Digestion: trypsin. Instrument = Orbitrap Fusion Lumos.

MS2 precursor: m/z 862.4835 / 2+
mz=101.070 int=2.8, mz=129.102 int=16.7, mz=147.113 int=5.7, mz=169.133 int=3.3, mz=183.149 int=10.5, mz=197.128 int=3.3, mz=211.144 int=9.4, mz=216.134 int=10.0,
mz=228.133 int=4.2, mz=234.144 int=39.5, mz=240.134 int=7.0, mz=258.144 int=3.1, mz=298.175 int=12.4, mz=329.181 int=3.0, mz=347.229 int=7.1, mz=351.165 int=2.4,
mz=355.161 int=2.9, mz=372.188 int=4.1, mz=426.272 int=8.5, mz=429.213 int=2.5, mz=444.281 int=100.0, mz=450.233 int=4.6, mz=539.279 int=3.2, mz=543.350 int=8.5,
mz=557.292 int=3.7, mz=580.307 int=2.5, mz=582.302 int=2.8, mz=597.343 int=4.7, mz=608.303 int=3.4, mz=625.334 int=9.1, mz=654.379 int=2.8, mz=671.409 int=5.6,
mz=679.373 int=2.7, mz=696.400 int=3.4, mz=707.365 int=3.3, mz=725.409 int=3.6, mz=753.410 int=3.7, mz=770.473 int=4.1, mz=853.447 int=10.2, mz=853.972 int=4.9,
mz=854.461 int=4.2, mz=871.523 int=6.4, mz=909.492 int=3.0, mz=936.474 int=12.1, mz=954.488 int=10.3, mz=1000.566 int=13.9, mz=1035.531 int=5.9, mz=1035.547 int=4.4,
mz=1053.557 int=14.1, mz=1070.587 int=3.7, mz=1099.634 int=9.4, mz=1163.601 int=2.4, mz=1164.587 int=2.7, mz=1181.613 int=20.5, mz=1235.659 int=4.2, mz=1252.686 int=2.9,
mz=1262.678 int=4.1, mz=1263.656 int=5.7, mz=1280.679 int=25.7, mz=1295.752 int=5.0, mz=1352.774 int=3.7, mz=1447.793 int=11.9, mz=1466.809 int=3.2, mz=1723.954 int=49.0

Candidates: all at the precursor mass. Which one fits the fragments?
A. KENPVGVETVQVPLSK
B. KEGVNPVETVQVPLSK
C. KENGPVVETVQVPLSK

Result: C, KENGPVVETVQVPLSK. How many b and y ions match? 20 for A, 18 for B and 22 for C.

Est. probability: 99%
Peak identities: 147.113 y1 | 234.144 y2 | 347.229 y3 | 444.281 y4 | 543.350 y5 | 671.409 y6 | 770.473 y7 | 871.523 y8 | 1000.566 y9 | 1099.634 y10 | 1295.752 y12 | 1352.774 y13 | 1466.809 y14 | 258.144 b2 | 372.188 b3 | 429.213 b4 | 625.334 b6 | 853.447 b8 | 954.488 b9 | 1053.557 b10 | 1181.613 b11 | 1280.679 b12 | 129.102 y1-H2O | 216.134 y2-H2O | 426.272 y4-H2O | 654.379 y6-NH3 | 725.409 y14-NH3++ | 240.134 b2-H2O | 355.161 b3-NH3 | 608.303 b6-NH3 | 707.365 b7-NH3 | 936.474 b9-H2O | 1035.547 b10-H2O | 1163.601 b11-H2O | 1164.587 b11-NH3 | 582.302 b11-H2O++ | 1262.678 b12-H2O | 1263.656 b12-NH3 | 1252.686 a12 | 853.972 precursor-NH3++ | 1723.954 precursor | 169.133 PV-CO internal | 183.149 PL-CO internal | 197.128 PV internal | 211.144 PL internal | 228.133 VQ internal | 298.175 PLS internal | 329.181 TVQ internal | 101.070 imm Q